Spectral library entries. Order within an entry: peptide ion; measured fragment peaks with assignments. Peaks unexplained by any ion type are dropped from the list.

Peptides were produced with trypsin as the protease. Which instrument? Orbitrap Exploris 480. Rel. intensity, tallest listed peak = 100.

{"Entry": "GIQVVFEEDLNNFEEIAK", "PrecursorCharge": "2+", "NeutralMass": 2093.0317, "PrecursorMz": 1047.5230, "ions": [[1696.812, 31, "y14"], [1597.736, 69, "y13"], [1450.663, 17, "y12"], [1321.635, 28, "y11"], [1077.559, 21, "y9"], [964.474, 22, "y8"], [497.308, 16, "b5"], [398.240, 63, "b4"], [343.161, 21, "int. DLN"], [299.172, 100, "b3"], [218.150, 16, "y2"], [200.139, 25, "y2-H2O"], [171.113, 26, "b2"], [143.118, 21, "a2"], [129.102, 19, "y1-H2O"], [120.081, 32, "imm. F"]]}
Confidence: secure

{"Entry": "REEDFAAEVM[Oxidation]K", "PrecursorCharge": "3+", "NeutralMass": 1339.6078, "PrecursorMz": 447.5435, "ions": [[748.330, 16, "b6"], [677.287, 59, "b5"], [593.295, 22, "y5"], [530.220, 100, "b4"], [529.299, 18, "y5-CH4SO"], [393.217, 12, "y3"], [147.113, 37, "y1"], [130.086, 17, "y1-NH3"], [129.102, 31, "y1-H2O"], [120.081, 64, "imm. F"]]}
Confidence: secure

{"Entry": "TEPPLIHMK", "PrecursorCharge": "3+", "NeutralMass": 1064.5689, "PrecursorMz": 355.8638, "ions": [[835.484, 40, "y7"], [738.432, 100, "y6"], [641.380, 17, "y5"], [592.328, 11, "int. PLIHM"], [558.339, 18, "int. PPLIH"], [528.295, 17, "y4"], [461.287, 13, "int. PLIH"], [421.281, 7, "int. PPLI"], [415.212, 20, "y3"], [278.154, 9, "y2"], [269.107, 9, "int. HM"], [231.098, 17, "b2"], [203.103, 52, "a2"], [147.113, 15, "y1"], [130.086, 8, "y1-NH3"], [129.102, 22, "y1-H2O"], [110.071, 21, "imm. H"]]}
Confidence: secure

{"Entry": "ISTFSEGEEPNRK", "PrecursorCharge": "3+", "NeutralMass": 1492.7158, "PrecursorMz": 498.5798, "ions": [[1380.637, 31, "y12"], [1293.612, 13, "y11"], [1275.595, 8, "y11-H2O"], [1192.559, 44, "y10"], [1045.490, 100, "y9"], [958.459, 26, "y8"], [940.449, 12, "y8-H2O"], [829.416, 66, "y7"], [772.394, 9, "y6"], [643.351, 22, "y5"], [514.309, 47, "y4"], [249.123, 6, "int. TF"], [221.129, 23, "int. TF-CO"], [201.123, 10, "b2"], [189.087, 8, "int. ST"], [173.128, 16, "a2"], [147.113, 5, "y1"], [129.102, 68, "y1-H2O"], [120.081, 31, "imm. F"]]}
Confidence: secure

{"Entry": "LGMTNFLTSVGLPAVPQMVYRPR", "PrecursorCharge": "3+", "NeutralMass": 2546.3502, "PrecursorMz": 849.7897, "ions": [[2434.273, 15, "y22"], [2417.257, 1, "y22-NH3"], [2377.256, 4, "y21"], [2246.209, 30, "y20"], [2229.191, 4, "y20-NH3"], [2145.162, 43, "y19"], [2128.130, 4, "y19-NH3"], [2031.119, 43, "y18"], [2013.106, 3, "y18-H2O"], [1884.051, 84, "y17"], [1866.037, 5, "y17-H2O"], [1770.966, 100, "y16"], [1752.953, 2, "y16-H2O"], [1669.919, 43, "y15"], [1582.885, 17, "y14"], [1483.816, 38, "y13"], [1426.805, 5, "y12"], [1313.714, 41, "y11"], [1296.688, 11, "y11-NH3"], [1145.623, 3, "y9"], [1046.556, 29, "y8"], [1029.529, 10, "y8-NH3"], [942.529, 2, "y17^2+"], [664.312, 2, "b6"], [647.286, 3, "b6-NH3"], [619.290, 5, "int. PQMVY"], [517.244, 1, "b5"], [500.217, 3, "b5-NH3"], [403.201, 1, "b4"], [375.203, 2, "a4"], [363.166, 2, "int. TNF"], [268.166, 2, "int. GLP"], [216.098, 3, "int. TN"], [171.113, 2, "b2"], [169.097, 2, "int. PA"]]}
Confidence: secure